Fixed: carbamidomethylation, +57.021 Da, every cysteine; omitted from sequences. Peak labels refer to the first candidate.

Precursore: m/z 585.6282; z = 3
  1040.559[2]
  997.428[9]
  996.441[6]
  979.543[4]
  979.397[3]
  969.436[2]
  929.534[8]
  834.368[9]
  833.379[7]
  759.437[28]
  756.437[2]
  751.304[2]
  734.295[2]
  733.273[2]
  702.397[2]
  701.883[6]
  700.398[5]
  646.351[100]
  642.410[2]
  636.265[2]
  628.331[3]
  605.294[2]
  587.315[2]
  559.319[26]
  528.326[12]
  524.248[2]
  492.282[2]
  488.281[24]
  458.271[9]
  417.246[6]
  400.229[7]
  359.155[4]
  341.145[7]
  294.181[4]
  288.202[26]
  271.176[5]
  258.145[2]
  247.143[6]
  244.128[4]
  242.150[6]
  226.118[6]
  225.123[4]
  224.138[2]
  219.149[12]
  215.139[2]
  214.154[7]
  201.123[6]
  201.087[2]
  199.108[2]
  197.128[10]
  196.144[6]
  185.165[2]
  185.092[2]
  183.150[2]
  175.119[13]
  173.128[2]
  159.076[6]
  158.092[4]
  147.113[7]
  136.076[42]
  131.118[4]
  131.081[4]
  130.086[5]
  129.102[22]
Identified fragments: 131.081 is SA-CO internal, 136.076 is imm(Y), 158.092 is y1-NH3, 159.076 is SA internal, 173.128 is IS-CO internal, 175.119 is y1, 201.087 is AE internal, 201.123 is IS internal, 219.149 is a2, 244.128 is DK internal, 247.143 is b2, 271.176 is y2-NH3, 288.202 is y2, 359.155 is DKD internal, 417.246 is y3, 488.281 is y4, 559.319 is y5, 605.294 is b5, 646.351 is y6, 759.437 is y7, 833.379 is b8, 996.441 is b9
Leading candidate: VFDKDGNGYISAAELR
Assignment confidence: almost certain, 99%
Modifications: none
Molecular formula: C77H119N21O26
Calculated monoisotopic mass: 1753.8635 Da
Backbone bonds with an ion: 10 of 15
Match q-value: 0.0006
Observed mass: 1753.863 Da
Stretches of unproven order: V1-F2, D3-D5, G6-G8

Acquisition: Species in the dataset: Macaca mulatta and Rattus norvegicus. Sample conditions: material: dorsolateral prefrontal cortex; time: 19.5 years of age; age group: aged, low tau phosphorylation; extract: heat-stable fraction, total lysate (unenriched). Digestion of the proteins employed trypsin. Instrument: Q Exactive.